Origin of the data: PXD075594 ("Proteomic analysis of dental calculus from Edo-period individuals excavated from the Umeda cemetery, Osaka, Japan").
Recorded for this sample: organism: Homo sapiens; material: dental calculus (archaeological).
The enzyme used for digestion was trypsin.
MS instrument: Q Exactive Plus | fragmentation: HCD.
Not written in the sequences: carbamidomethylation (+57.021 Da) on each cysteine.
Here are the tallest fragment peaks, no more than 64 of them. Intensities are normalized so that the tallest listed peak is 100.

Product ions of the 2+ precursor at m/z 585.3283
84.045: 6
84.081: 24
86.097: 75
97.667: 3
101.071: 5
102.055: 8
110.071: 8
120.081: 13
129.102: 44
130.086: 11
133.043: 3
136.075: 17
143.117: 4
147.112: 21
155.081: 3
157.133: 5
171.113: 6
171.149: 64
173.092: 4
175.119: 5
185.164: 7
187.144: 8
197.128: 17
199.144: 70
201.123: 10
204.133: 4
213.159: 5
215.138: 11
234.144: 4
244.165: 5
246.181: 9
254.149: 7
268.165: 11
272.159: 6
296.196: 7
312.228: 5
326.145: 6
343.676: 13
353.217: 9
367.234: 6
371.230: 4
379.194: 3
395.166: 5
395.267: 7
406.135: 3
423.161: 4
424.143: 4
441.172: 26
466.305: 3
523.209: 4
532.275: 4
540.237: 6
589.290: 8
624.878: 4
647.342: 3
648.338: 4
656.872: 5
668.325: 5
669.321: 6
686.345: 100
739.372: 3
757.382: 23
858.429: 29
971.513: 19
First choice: VVITAPGGNDVK - 99%
PTMs: none
Chemical formula: C51H88N14O17
Error: -2.7 ppm
Matched intensity: 76%
Cleavages seen: 8 of 11
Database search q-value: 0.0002
Measured neutral mass: 1168.642 Da
Matched peaks: 84.081 -> imm(K-NH3), 86.097 -> imm(L/I), 129.102 -> y(1)-H2O, 130.086 -> y(1)-NH3, 147.112 -> y(1), 155.081 -> int(PG), 171.149 -> a(2), 173.092 -> int(TA), 185.164 -> int(VI-CO), 187.144 -> int(IT-CO), 197.128 -> int(IT-H2O), 199.144 -> b(2), 213.159 -> int(VI), 215.138 -> int(IT), 246.181 -> y(2), 312.228 -> b(3), 326.145 -> int(PGGN), 343.676 -> y(7) 2+, 379.194 -> y(8) 2+, 395.267 -> b(4)-H2O, 441.172 -> int(PGGND), 466.305 -> b(5)-H2O, 532.275 -> y(5), 540.237 -> int(PGGNDV), 589.290 -> y(6), 669.321 -> y(7)-NH3, 686.345 -> y(7), 739.372 -> y(8)-H2O, 757.382 -> y(8), 858.429 -> y(9), 971.513 -> y(10)